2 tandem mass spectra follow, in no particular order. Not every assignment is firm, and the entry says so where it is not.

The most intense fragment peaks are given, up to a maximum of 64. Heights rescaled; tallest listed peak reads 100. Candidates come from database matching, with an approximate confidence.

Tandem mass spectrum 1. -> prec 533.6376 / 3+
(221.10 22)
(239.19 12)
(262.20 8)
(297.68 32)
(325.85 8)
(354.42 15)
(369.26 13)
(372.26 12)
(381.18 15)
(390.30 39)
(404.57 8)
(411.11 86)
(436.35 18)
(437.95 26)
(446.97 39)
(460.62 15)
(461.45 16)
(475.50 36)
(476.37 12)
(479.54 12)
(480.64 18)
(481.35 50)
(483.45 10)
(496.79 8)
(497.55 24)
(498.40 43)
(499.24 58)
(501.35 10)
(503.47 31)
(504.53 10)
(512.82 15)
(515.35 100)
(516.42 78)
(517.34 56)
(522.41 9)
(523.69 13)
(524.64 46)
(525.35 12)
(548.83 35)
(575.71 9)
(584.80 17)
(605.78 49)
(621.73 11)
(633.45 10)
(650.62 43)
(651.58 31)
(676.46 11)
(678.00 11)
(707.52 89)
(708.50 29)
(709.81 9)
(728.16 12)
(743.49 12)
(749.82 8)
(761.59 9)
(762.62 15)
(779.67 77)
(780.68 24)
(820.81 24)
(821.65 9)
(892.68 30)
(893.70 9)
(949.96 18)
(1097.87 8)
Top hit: HLVFPLLEFLQDK
Probability correct: 0.99
Next best: nothing close
Mods: none | Source protein: Eukaryotic translation initiation factor 3 subunit E (SELMODRAFT_269977, D8TAX5) | Measured neutral mass: 1597.891 Da | Order not fixed by the main ion series: H1-F4, P5-L6, D12-K13
Ion assignments: 262.20 is y_2, 325.85 is y_5^2, 354.42 is b_6^2, 390.30 is y_3, 411.11 is b_7^2, 446.97 is y_7^2, 475.50 is b_8^2, 479.54 is b_4-H2O, 497.55 is b_4, 503.47 is y_4, 504.53 is y_4 isotope, 548.83 is b_9^2, 605.78 is b_10^2, 633.45 is y_5-NH3, 650.62 is y_5, 707.52 is b_6, 708.50 is b_6 isotope, 779.67 is y_6, 780.68 is y_6 isotope, 820.81 is b_7, 821.65 is b_7 isotope, 892.68 is y_7, 893.70 is y_7 isotope

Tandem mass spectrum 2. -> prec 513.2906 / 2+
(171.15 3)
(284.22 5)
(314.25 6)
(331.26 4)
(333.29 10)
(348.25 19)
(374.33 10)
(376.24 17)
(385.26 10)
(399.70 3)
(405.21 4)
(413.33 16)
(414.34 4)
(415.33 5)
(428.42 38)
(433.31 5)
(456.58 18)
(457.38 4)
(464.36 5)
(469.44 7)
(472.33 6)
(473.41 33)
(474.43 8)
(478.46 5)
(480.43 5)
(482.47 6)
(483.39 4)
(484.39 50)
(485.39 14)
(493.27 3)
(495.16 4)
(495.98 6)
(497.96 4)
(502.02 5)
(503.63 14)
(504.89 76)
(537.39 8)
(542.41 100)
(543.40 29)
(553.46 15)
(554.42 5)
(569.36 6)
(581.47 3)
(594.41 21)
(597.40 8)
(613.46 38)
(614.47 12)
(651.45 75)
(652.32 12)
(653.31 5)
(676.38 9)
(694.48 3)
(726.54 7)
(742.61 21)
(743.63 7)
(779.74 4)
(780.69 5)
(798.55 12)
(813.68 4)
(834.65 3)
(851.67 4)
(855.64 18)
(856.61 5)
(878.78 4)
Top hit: NIAENLPVR
Probability correct: 0.80
Next best: nothing close
Measured neutral mass: 1024.567 Da
Ion assignments: 428.42 is b_4, 456.58 is y_8^2, 484.39 is y_4, 485.39 is y_4 isotope, 542.41 is b_5, 543.40 is b_5 isotope, 581.47 is y_5-NH3, 798.55 is y_7, 834.65 is b_8-NH3, 851.67 is b_8

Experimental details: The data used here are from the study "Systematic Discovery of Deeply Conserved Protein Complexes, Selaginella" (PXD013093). The sample derives from Selaginella moellendorffii. Experimental condition: run type: fraction series; material: green tissue; extract: native protein extract, size exclusion chromatography; fraction: SEC fraction 04. The protease used was trypsin. Which instrument? Orbitrap Fusion Lumos. Expect fragment mass errors of up to 0.5 m/z.